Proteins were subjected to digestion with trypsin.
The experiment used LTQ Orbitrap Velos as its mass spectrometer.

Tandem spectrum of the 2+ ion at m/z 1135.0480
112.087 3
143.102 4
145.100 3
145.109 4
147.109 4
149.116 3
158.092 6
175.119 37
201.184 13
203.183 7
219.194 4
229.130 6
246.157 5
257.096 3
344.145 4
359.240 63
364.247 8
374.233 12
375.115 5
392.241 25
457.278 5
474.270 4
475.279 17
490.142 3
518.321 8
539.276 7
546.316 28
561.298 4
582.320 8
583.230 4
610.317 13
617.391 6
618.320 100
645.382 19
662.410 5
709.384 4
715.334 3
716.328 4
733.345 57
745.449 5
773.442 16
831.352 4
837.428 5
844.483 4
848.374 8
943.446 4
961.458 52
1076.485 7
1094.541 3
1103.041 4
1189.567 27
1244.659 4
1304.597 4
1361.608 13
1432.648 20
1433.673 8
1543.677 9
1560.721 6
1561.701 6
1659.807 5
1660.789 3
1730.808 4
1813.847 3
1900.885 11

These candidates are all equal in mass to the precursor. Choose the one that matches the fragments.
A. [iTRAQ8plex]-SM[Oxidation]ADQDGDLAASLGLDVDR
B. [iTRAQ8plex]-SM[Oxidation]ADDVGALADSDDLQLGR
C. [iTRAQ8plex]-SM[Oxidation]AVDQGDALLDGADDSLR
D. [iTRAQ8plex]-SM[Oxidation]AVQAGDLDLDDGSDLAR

D fits best.

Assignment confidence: 0.99
Annotated peaks: R-NH3 immonium = 112.087, y1-NH3 = 158.092, y1 = 175.119, y2-NH3 = 229.130, y2 = 246.157, DLD internal = 344.145, y3 = 359.240, a1 = 364.247, DDGS internal = 375.115, b1 = 392.241, y4 = 474.270, b2-CH4SO = 475.279, b2 = 539.276, b3-CH4SO = 546.316, y5 = 561.298, a3 = 582.320, b3 = 610.317, y6 = 618.320, b4-CH4SO = 645.382, b4 = 709.384, y7-H2O = 715.334, y7-NH3 = 716.328, y7 = 733.345, b5-CH4SO = 773.442, y8-NH3 = 831.352, b6-CH4SO = 844.483, y8 = 848.374, y9-H2O = 943.446, y9 = 961.458, y10 = 1076.485, y11 = 1189.567, y12 = 1304.597, y13 = 1361.608, y14 = 1432.648, y15-NH3 = 1543.677, y15 = 1560.721, y17 = 1730.808, y18-CH4SO = 1813.847